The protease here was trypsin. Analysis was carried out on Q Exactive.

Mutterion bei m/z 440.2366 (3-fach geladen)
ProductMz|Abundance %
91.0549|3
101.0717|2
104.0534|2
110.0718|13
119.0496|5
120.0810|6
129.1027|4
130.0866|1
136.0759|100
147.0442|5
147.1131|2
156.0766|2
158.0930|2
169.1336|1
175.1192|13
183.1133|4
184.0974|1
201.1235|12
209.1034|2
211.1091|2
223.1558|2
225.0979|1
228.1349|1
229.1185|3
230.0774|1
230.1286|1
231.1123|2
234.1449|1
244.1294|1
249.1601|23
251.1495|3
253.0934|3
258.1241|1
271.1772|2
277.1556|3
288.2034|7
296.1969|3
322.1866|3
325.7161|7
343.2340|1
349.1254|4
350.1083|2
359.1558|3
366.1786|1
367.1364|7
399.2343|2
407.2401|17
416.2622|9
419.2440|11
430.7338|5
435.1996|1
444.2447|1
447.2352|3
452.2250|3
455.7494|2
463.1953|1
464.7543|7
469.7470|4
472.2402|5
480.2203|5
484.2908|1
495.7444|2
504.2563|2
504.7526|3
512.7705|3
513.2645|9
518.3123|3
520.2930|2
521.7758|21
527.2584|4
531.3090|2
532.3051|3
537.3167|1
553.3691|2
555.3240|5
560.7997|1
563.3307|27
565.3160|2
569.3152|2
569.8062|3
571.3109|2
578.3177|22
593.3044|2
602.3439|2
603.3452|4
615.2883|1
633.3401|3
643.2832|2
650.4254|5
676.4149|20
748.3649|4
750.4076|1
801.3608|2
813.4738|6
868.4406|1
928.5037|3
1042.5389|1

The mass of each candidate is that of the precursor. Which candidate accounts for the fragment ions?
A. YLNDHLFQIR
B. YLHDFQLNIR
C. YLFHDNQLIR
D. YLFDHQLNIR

A; YLNDHLFQIR.

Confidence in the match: almost certain
Peak annotations: 175.1192 is y1 +R, 288.2034 is y2 +I, 416.2622 is y3 +Q, 563.3307 is y4 +F, 676.4149 is y5 +L, 813.4738 is y6 +H, 407.2401 is y6++, 928.5037 is y7 +D, 464.7543 is y7++, 1042.5389 is y8 +N, 521.7758 is y8++, 578.3177 is y9++ +L, 277.1556 is b2 +YL, 643.2832 is b5 +NDH, 452.2250 is b7++ +LF, 158.0930 is y1-NH3, 271.1772 is y2-NH3, 399.2343 is y3-NH3, 455.7494 is y7-H2O++, 512.7705 is y8-H2O++, 513.2645 is y8-NH3++, 569.3152 is y9-H2O++, 569.8062 is y9-NH3++, 249.1601 is a2, 615.2883 is a5, 223.1558 is internal-HL-CO, 225.0979 is internal-DH-CO, 228.1349 is internal-LN, 230.0774 is internal-ND, 251.1495 is internal-HL, 253.0934 is internal-DH, 366.1786 is internal-DHL, 367.1364 is internal-NDH, 480.2203 is internal-LNDH, 101.0717 is Q immonium, 110.0718 is H immonium, 120.0810 is F immonium, 136.0759 is Y immonium